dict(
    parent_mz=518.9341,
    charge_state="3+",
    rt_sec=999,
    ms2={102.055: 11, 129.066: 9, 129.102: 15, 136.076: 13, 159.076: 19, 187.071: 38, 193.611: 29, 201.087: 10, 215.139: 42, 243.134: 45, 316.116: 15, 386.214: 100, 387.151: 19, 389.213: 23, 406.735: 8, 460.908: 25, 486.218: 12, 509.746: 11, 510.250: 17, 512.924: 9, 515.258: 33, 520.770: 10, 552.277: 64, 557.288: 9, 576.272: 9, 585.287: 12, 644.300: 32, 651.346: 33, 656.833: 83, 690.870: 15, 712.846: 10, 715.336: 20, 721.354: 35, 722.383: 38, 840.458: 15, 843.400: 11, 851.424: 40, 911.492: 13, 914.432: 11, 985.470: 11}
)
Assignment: LEAQKAAGAAEEPGGR (very high, 99%)
PTMs: none | Calculated monoisotopic mass: 1553.7798 Da | Order not fixed by the main ion series: A3-Q4, G8-A9, P13-R16
Annotation: y(4) (386.214), y(4) 2+ (193.611), y(5) (515.258), y(6) (644.300), y(7) (715.336), y(9) (843.400), y(10) (914.432), y(11) (985.470), y(12) 2+ (557.288), y(14) 2+ (656.833), y(15) 2+ (721.354), b(2) (243.134), b(9) (840.458), b(10) (911.492), b(11) 2+ (520.770), b(12) 2+ (585.287), y(15)-NH3 2+ (712.846), a(2) (215.139), int(AG) (129.066), int(EA) (201.087), imm. E (102.055)

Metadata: The sample: run type: standard. Fragmentation | HCD. Material: synthetic peptides.